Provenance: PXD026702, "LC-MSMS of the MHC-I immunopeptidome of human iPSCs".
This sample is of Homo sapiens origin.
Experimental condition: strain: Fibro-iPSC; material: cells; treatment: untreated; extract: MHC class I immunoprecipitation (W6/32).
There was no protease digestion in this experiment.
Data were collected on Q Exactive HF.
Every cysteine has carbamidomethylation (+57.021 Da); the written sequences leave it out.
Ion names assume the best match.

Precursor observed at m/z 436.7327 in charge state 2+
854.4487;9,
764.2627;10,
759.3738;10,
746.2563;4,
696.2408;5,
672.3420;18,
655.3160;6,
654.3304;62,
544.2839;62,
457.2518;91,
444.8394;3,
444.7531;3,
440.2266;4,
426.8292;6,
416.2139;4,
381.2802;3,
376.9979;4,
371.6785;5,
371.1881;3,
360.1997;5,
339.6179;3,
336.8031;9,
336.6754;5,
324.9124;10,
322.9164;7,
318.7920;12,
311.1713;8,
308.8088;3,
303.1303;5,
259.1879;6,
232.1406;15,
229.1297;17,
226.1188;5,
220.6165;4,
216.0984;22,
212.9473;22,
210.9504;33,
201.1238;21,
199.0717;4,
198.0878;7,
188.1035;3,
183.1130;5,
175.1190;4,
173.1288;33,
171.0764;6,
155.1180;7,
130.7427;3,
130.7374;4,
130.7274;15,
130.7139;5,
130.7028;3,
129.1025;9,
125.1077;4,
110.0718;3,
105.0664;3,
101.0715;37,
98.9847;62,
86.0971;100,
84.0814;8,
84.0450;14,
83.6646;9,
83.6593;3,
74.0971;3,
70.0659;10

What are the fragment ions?
175.1190: y1 +R
232.1406: y2 +G
360.1997: y3 +Q
457.2518: y4 +P
229.1297: y4 2+
544.2839: y5 +S
672.3420: y6 +Q
336.6754: y6 2+
759.3738: y7 +S
201.1238: b2 +LS
416.2139: b4 +QS
440.2266: y4-NH3
220.6165: y4-NH3 2+
654.3304: y6-H2O
655.3160: y6-NH3
371.1881: y7-H2O 2+
371.6785: y7-NH3 2+
183.1130: b2-H2O
311.1713: b3-H2O
173.1288: a2
188.1035: int SQ-CO
198.0878: int SQ-H2O
216.0984: int SQ
226.1188: int PQ
303.1303: int SQS
70.0659: imm. P
84.0450: imm. Q-NH3
86.0971: imm. L/I
101.0715: imm. Q

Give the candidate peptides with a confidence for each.
* LSQSPQGR [99%]

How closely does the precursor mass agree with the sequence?
Error in ppm: -0.4 (calculated m/z 436.7329).

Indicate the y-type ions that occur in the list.
y1, y2, y3, y4, y5, y6 and y7.